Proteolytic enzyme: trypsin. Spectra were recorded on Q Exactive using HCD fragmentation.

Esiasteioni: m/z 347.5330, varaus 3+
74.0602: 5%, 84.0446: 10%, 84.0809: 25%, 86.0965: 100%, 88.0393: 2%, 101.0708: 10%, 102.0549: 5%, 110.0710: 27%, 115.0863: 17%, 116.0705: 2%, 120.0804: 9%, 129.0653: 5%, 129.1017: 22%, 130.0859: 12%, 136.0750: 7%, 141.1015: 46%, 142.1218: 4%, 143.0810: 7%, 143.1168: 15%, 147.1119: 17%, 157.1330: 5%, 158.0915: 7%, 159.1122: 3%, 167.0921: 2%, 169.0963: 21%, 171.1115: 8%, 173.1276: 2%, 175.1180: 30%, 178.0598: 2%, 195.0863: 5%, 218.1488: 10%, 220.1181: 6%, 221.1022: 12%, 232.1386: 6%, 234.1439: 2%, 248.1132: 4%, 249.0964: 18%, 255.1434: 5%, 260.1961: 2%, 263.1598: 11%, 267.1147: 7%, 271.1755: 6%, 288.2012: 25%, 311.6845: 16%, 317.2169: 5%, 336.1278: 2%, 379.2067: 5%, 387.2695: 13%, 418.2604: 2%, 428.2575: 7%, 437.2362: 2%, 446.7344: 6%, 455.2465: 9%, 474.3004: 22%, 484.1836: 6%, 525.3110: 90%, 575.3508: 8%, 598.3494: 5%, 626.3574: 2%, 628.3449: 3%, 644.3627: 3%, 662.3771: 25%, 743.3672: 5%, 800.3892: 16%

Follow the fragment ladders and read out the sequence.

Taking the precursor at m/z 347.5330 with its charge of 3+, we get a neutral mass of 1039.577 Da.

y series (read from the C-terminus; start 19.018, water plus a proton):
y1 175.1180: +156.1002 = R
y2 288.2012: +113.0832 = L/I
y3 387.2695: +99.0683 = V
y4 474.3004: +87.0309 = S
y5 575.3508: +101.0504 = T
y6 662.3771: +87.0263 = S
MH+ exceeds the last y ion by 378.21, corresponding to an unassigned stretch

These singly charged ions give only part of the sequence: <gap 378.21>STSVLR. Mass does not tell L from I, so L stands for either.

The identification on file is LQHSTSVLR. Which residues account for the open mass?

The gap of 378.21 is LQH, calculated 378.202.
Calculated mass 1039.577 Da; observed 1039.577 Da.

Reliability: confident, 99%
Fragment matches:
74.0602  T immonium
84.0446  Q-NH3 immonium
86.0965  L/I immonium
101.0708  Q immonium
110.0710  H immonium
158.0915  y(1)-NH3
175.1180  y(1)
271.1755  y(2)-NH3
288.2012  y(2)
379.2067  b(3)
387.2695  y(3)
455.2465  y(8)-H2O²⁺
474.3004  y(4)
575.3508  y(5)
644.3627  y(6)-H2O
662.3771  y(6)